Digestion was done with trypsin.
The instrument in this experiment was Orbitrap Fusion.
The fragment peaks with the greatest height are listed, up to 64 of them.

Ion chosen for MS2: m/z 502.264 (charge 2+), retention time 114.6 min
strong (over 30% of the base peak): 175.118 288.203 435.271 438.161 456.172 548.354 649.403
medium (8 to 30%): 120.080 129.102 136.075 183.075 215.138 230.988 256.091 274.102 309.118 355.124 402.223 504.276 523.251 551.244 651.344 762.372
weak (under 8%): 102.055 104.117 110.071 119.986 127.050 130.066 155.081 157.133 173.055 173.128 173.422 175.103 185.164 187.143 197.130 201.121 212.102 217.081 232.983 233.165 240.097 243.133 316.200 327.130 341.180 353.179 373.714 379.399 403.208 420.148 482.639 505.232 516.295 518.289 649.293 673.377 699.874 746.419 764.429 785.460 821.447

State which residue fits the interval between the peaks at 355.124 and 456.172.
The two peaks differ by 101.048; this matches threonine (T), residue mass 101.048.

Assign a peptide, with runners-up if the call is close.
[-17.0265]-QAGDTLFLR (99%)

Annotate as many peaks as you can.
120.080	F immonium
155.081	a2
173.055	internal GD
175.118	y1
183.075	b2
187.143	internal TL-CO
197.130	internal TL-H2O
212.102	a3
215.138	internal TL
217.081	internal DT
240.097	b3
256.091	internal GDT-H2O
274.102	internal GDT
288.203	y2
316.200	y5-H2O^2+
327.130	a4
355.124	b4
373.714	y6-H2O^2+
402.223	y7-H2O^2+
435.271	y3
438.161	b5-H2O
456.172	b5
548.354	y4
551.244	b6-H2O
649.403	y5
746.419	y6-H2O
764.429	y6
821.447	y7